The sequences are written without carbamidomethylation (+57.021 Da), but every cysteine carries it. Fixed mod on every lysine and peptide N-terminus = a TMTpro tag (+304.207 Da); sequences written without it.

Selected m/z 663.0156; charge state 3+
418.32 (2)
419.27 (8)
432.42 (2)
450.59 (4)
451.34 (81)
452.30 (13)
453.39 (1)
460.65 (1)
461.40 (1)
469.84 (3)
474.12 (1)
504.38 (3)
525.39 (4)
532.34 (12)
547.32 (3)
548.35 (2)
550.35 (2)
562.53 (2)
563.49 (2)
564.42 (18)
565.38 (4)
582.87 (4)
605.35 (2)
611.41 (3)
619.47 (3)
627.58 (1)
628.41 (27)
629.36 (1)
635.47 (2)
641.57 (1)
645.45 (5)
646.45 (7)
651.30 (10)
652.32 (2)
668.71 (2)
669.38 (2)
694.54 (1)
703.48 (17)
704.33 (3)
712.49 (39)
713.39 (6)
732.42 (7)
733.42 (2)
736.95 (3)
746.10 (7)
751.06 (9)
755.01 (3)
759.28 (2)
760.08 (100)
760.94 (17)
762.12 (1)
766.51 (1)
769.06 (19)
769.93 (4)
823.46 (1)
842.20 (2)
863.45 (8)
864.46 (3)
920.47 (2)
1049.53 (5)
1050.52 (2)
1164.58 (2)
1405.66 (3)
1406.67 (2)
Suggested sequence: LEGQMGEDGN[+0.9840]SIK (confidence 0.95)
Mods: deamidation on N10
Calculated mass: 1986.0225 Da
Precursor error: +1.2 ppm
Backbone bonds with an ion: 11 of 12
Taxon: Homo sapiens
Observed mass: 1986.025 Da
Annotated peaks: 418.32 is b1 | 451.34 is y1 | 452.30 is y1 M+1 | 469.84 is y6²⁺ | 547.32 is b2 | 564.42 is y2 | 565.38 is y2 M+1 | 582.87 is b8²⁺ | 611.41 is b9²⁺ | 619.47 is y9-H2O²⁺ | 628.41 is y9²⁺ | 651.30 is y3 | 652.32 is y3 M+1 | 668.71 is b10²⁺ | 703.48 is b11-H2O²⁺ | 712.49 is b11²⁺ | 732.42 is b4 | 733.42 is b4 M+1 | 760.08 is b12-H2O²⁺ | 769.06 is b12²⁺ | 863.45 is b5 | 864.46 is b5 M+1 | 920.47 is b6 | 1049.53 is b7 | 1164.58 is b8 | 1405.66 is b11-H2O | 1406.67 is b11-H2O M+1

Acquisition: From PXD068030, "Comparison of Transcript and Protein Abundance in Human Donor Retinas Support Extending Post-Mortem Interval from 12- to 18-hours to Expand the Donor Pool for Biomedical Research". Derived from Homo sapiens. Experimental condition: material: retina (macular punch inferior to fovea); mixed in multiplex: post-mortem interval 12 h and 18 h, 7 donors; fraction: high pH fraction 21% acetonitrile. The proteins had been digested by trypsin. MS instrument: Orbitrap Eclipse | fragmentation: CID. Fragment masses are of low resolution, good to about 0.5 m/z.